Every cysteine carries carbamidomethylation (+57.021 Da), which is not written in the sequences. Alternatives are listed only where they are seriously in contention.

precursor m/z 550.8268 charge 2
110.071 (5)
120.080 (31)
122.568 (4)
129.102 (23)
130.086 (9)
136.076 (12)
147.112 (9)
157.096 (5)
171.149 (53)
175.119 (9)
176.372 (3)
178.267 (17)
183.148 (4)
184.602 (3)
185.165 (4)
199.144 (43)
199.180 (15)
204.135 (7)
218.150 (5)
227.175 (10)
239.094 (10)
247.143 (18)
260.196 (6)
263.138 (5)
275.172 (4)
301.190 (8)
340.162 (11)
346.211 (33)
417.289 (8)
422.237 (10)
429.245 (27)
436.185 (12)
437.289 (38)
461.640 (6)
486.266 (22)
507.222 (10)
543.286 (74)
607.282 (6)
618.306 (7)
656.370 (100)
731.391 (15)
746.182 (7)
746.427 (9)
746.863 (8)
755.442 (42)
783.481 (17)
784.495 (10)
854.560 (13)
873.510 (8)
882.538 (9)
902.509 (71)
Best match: VVFVLGGPGAGK
Match probability: 99%
Runners-up: none
Monoisotopic mass: 1099.6390 Da; Bonds covered: 9 of 11; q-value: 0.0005; Precursor neutral mass: 1099.639 Da; Residues the ladder does not order: P8-G9
Fragment annotation: 120.080 = immonium F, 129.102 = y1-H2O, 130.086 = y1-NH3, 147.112 = y1, 171.149 = a2, 199.144 = b2, 204.135 = y2, 247.143 = internal VF, 275.172 = y3, 346.211 = b3, 429.245 = y5, 486.266 = y6, 543.286 = y7, 656.370 = y8, 755.442 = y9, 902.509 = y10

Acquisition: The sample: organism: Lepyronia quadrangularis; material: spermatostyles (pooled from several males); extract: SDS-PAGE gel slice, in-gel tryptic digest; fraction: gel slice 4. The protease used was trypsin. Mass spectrometer: Orbitrap Fusion Lumos.